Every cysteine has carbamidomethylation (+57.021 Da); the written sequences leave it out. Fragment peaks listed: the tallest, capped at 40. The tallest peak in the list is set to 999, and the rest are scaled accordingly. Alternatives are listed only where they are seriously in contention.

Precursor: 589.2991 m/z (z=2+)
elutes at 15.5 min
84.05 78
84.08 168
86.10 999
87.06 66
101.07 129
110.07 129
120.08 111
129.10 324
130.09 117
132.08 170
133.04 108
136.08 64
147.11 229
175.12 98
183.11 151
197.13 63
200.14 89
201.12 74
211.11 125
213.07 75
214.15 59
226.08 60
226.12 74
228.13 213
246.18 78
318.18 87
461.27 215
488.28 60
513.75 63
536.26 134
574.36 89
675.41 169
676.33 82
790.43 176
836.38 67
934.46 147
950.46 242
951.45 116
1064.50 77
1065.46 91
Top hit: LNCDTISQVK
Match probability: 99%
PTMs: only the fixed ones; Elemental formula: C48H84N14O18S; Monoisotopic mass: 1176.5809 Da; Mass error: +2.4 ppm; Intensity explained: 69%; Bond coverage: 8 of 9; Protein: Plexin-B2 (PLXNB2, O15031); Position in protein: 1482-1491; Protein's organism: Homo sapiens; Order not shown by the fragments: S7-Q8
Peak identities:
Q-NH3 immonium 84.05
K-NH3 immonium 84.08
L/I immonium 86.10
N immonium 87.06
Q immonium 101.07
y1-H2O 129.10
y1-NH3 130.09
C(cam) immonium 133.04
y1 147.11
internal-IS-H2O 183.11
a2 200.14
internal-IS 201.12
b2-NH3 211.11
b2 228.13
y2 246.18
y4 461.27
y5 574.36
y6 675.41
y7 790.43
y8 950.46
y9 1064.50

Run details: The analysed material came from Homo sapiens. Recorded for this sample: run type: fraction series; strain: Hep3B; material: cells; health: hepatocellular carcinoma; method: Q Exactive, data-dependent LC-MS/MS; fraction: fraction 24. Tandem mass spectra were obtained by HCD.